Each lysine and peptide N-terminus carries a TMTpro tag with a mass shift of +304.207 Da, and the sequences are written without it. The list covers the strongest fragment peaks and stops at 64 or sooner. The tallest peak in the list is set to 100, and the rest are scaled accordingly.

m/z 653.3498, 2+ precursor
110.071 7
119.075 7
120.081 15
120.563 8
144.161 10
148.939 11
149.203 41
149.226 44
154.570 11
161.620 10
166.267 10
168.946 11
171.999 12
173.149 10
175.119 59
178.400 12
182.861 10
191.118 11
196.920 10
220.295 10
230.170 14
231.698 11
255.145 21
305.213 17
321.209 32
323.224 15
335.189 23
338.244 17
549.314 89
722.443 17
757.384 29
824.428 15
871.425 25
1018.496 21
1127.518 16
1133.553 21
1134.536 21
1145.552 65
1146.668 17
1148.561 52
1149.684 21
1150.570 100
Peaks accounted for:
F immonium: 120.081
y1: 175.119
cleaved tag: 305.213
y4: 549.314
b3: 757.384
b4: 871.425
b5: 1018.496
Hits:
1. FW[+3.9949]DNFLR (85%)
Precursor error: +0.9 ppm
Share of listed intensity explained: 26%
Backbone bonds with an ion: 4 of 6
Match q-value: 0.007
Protein: NADH dehydrogenase [ubiquinone] 1 beta subcomplex subunit 6 (Ndufb6, Q3UIU2)
Residues: 46-52
Protein's organism: Mus musculus
Precursor neutral mass: 1304.685 Da
Order not fixed by the main ion series: F1-D3

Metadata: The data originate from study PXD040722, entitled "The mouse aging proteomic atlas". organism=Mus musculus. The sample: strain: C57BL/6J; genotype: wild type; mixed in run: ages 6, 15, 24 and 30 months. The proteins had been digested by trypsin. Instrument: Orbitrap Fusion Lumos.